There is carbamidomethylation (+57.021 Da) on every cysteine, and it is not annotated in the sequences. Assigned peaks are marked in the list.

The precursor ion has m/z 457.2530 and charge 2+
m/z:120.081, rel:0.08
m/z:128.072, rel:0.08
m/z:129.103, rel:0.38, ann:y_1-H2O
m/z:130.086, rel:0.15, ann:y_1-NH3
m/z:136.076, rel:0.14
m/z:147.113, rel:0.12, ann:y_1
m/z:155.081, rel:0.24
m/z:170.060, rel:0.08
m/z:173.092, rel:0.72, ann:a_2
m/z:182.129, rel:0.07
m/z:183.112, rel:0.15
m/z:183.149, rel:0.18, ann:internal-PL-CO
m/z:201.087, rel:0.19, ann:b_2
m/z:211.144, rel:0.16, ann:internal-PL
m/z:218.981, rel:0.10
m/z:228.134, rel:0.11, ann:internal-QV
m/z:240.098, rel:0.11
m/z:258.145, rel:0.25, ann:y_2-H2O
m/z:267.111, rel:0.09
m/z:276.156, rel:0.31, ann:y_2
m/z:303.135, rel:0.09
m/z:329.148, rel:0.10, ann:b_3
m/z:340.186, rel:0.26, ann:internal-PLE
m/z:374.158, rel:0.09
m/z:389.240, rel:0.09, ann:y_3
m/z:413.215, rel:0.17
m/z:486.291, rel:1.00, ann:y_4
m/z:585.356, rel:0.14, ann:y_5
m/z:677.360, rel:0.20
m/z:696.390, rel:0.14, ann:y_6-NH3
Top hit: AEQVPLEK (confident)
Modifications: none | Chemical formula: C40H68N10O14 | Precursor error: -0.2 ppm | Cleavages seen: 6 of 7 | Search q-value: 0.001 | From protein: Isopentenyl-diphosphate delta-isomerase idi1 (idi1, Q4WM52) | Protein's organism: Aspergillus fumigatus

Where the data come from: Source organism: Aspergillus fumigatus CEA10. Protein cleavage by trypsin. MS used: Q Exactive HF.